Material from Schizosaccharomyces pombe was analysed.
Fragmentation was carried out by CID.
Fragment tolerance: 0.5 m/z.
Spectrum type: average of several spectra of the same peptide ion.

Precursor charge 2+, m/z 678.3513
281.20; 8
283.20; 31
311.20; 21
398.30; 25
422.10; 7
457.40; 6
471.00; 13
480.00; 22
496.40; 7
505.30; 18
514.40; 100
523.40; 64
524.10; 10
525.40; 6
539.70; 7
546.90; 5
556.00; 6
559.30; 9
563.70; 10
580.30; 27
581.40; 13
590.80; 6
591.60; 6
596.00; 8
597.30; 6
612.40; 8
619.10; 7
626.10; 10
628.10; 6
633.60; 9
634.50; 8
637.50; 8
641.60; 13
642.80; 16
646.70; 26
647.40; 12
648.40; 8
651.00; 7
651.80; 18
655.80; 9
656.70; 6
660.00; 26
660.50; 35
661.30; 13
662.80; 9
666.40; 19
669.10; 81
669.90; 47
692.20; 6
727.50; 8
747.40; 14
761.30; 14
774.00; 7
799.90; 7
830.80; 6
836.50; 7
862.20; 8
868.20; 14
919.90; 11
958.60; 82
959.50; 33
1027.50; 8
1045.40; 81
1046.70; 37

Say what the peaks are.
958.60 (y9); 669.10 (precursor-H2O 2+); 1045.40 (y10); 523.40 (y10 2+); 959.50 (y9 iso1); 283.20 (a2); 398.30 (b3); 480.00 (y9 2+); 311.20 (b2); 747.40 (y7); 559.30 (y5); 1027.50 (y10-H2O)

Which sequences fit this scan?
YFSPNTSTGILR [firm, 99%]

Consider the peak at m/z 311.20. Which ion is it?
m/z 311.20 is assigned as b2, that is, the first 2 residues (YF), charge 1+.

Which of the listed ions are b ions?
b2 and b3.

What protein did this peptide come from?
Ribonuclease P/MRP protein subunit POP5 (SPCC830.09c, Q9UU90), residues 66 to 77.

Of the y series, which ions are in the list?
y5, y7, y9 and y10.